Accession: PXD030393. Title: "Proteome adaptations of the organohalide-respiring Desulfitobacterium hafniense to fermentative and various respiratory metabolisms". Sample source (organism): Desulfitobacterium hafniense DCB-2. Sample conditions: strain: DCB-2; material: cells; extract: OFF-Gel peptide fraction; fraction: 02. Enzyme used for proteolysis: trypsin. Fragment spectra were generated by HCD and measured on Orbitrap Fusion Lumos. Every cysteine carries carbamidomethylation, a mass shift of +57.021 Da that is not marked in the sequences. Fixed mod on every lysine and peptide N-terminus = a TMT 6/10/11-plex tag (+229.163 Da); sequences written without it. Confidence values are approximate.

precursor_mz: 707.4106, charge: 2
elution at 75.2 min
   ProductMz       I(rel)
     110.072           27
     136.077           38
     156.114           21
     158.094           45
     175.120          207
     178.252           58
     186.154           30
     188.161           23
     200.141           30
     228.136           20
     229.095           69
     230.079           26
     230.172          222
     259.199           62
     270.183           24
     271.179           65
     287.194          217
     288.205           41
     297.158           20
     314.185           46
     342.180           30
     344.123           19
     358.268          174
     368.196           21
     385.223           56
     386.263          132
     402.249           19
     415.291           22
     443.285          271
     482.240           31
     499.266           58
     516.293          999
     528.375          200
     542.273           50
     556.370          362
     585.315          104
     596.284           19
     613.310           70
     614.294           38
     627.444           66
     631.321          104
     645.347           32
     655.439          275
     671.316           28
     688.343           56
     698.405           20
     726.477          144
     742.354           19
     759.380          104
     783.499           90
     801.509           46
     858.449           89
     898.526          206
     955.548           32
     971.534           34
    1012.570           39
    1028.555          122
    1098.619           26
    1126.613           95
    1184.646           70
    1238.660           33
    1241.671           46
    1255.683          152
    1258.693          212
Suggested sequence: GVGLVAGN[+0.9840]GGNIR, high
Mods: deamidation on N8
Molecular formula: C57[13C]4H105N18[15N]O19
Precursor error: +9.0 ppm
Explained intensity: 81%
Protein's organism: Desulfitobacterium hafniense
Peak assignments: y1 at 175.120; y2 at 288.205; y3 at 402.249; y5 at 516.293; y6 at 631.321; y7 at 688.343; y8 at 759.380; y9 at 858.449; y10 at 971.534; y11 at 1028.555; b1 at 287.194; b2 at 386.263; b3 at 443.285; b4 at 556.370; b5 at 655.439; b6 at 726.477; b7 at 783.499; b8 at 898.526; b9 at 955.548; b10 at 1012.570; b11 at 1126.613; y1-NH3 at 158.094; y2-NH3 at 271.179; y3-NH3 at 385.223; y5-NH3 at 499.266; y6-NH3 at 614.294; y7-NH3 at 671.316; y8-NH3 at 742.354; a1 at 259.199; a2 at 358.268; a3 at 415.291; a4 at 528.375; a5 at 627.444; a11 at 1098.619; precursor-H2O(2+) at 698.405; int NI-CO at 200.141; int NI at 228.136; int GGN at 229.095; int GN[+0.9840]G at 230.079; int VGL at 270.183; int GGNI at 342.180; int N[+0.9840]GGN at 344.123; cleaved tag at 230.172